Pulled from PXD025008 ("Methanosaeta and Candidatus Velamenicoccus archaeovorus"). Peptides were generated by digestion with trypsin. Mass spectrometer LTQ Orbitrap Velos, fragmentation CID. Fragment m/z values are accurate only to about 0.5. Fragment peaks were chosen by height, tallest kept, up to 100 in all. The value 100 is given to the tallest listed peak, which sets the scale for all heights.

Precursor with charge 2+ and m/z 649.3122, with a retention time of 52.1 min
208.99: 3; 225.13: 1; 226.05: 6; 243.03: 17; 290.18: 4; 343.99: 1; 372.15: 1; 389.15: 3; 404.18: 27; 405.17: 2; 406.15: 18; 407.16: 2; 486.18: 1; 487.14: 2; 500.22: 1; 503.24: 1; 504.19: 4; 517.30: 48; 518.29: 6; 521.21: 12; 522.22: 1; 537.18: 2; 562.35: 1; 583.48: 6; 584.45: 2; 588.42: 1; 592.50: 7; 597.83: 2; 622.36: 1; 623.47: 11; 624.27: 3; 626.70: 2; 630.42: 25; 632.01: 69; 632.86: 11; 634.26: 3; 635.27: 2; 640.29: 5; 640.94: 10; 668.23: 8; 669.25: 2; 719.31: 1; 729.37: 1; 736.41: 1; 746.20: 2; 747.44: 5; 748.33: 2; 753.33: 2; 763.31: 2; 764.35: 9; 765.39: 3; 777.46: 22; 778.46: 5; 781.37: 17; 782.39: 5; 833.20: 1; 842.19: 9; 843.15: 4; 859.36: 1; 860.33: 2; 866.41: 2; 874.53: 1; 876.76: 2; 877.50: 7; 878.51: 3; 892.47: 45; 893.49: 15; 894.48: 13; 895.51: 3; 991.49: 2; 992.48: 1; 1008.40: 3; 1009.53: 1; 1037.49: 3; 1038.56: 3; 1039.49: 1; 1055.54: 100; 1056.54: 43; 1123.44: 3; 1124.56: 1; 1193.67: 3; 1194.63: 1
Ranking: {"NQYDFILNDR": 0.99}
Monoisotopic mass: 1296.6099 Da | Precursor error: -0.0 ppm | Share of listed intensity explained: 73% | Bonds covered: 9 of 9 | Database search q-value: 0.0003 | Residues whose order the peaks leave open: none
Identified fragments: b2-NH3 226.05, b2 243.03, y2 290.18, b3-NH3 389.15, y3 404.18, y3 13C 405.17, b3 406.15, b3 13C 407.16, b4-NH3 504.19, y4 517.30, y4 13C 518.29, b4 521.21, b4 13C 522.22, y9^2+ 592.50, y5 630.42, b5 668.23, b5 13C 669.25, a6 753.33, b6-H2O 763.31, b6-NH3 764.35, b6-NH3 13C 765.39, y6 777.46, y6 13C 778.46, b6 781.37, b6 13C 782.39, b7-NH3 877.50, b7-NH3 13C 878.51, y7 892.47, y7 13C 893.49, b7 894.48, b7 13C 895.51, b8-NH3 991.49, b8-NH3 13C 992.48, b8 1008.40, b8 13C 1009.53, y8-H2O 1037.49, y8 1055.54, y8 13C 1056.54, b9 1123.44, b9 13C 1124.56